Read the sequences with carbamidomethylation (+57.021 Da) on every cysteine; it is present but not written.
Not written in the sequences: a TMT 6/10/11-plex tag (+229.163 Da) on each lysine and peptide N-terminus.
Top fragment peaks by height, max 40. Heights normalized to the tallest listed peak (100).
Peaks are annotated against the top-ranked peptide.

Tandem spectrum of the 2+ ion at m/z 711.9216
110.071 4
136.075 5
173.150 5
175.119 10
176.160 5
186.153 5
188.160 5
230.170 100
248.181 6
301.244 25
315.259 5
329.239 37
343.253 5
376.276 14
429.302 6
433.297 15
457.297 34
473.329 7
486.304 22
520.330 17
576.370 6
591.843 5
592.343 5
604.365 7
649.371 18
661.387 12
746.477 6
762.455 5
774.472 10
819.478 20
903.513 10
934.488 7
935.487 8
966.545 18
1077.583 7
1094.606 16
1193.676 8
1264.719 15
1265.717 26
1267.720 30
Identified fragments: 376.276 = y1 +K; 433.297 = y2 +G; 520.330 = y3 +S; 649.371 = y4 +E; 762.455 = y5 +I; 819.478 = y6 +G; 966.545 = y7 +F; 1094.606 = y8 +Q; 329.239 = b1 +V; 457.297 = b2 +Q; 604.365 = b3 +F; 661.387 = b4 +G; 774.472 = b5 +I; 903.513 = b6 +E; 1077.583 = y8-NH3; 301.244 = a1; 429.302 = a2; 576.370 = a3; 746.477 = a5; 230.170 = tag ion
Peptide: VQFGIESGK
Estimated confidence: almost certain, 99%
Formula: C59[13C]8H109N13[15N]2O18
Precursor error: +0.2 ppm
Share of listed intensity explained: 67%
Cleavages seen: 8 of 8
Neutral mass: 1421.829 Da
Stretches of unproven order: none

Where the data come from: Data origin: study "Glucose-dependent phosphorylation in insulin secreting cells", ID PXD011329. Origin (species): Rattus norvegicus. Cleaved with trypsin. The peptides were measured on LTQ Orbitrap Elite.